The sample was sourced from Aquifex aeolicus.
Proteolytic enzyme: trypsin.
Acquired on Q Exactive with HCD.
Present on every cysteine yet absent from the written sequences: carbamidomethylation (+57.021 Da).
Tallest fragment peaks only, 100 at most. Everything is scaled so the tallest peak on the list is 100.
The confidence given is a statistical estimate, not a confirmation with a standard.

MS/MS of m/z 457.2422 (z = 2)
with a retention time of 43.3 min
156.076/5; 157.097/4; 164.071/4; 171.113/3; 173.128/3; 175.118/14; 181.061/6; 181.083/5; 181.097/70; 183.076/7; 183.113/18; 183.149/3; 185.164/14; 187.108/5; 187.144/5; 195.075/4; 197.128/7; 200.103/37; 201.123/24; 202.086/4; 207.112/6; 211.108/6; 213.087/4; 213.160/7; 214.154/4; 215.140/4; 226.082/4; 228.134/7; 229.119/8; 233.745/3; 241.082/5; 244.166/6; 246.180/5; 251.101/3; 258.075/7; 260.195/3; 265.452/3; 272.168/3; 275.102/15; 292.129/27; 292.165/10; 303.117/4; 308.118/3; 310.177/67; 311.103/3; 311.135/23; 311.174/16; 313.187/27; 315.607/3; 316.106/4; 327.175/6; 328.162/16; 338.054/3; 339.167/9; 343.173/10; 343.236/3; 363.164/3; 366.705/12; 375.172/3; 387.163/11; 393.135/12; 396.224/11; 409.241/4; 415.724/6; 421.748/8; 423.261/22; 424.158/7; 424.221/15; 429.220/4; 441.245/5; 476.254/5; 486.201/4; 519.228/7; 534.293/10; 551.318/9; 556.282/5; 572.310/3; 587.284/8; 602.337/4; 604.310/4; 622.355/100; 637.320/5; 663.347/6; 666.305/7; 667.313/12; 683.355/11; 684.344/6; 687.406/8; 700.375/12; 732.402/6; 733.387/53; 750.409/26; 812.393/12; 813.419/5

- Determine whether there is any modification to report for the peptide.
  No, none.

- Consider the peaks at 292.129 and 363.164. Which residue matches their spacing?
  Gap: 71.035 | Match: alanine (A) | Residue mass: 71.037

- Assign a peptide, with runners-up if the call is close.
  {"YQAQIYK": "99%"}

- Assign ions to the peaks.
  y2 at 310.177, y3 at 423.261, y4 at 551.318, y5 at 622.355, y6 at 750.409, b2 at 292.129, b3 at 363.164, b5 at 604.310, y2-H2O at 292.165, y4-NH3 at 534.293, y6-NH3 at 733.387, b2-NH3 at 275.102, b5-NH3 at 587.284, int. AQI at 313.187, int. QAQ at 328.162, int. QAQI at 441.245

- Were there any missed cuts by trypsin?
  It has none.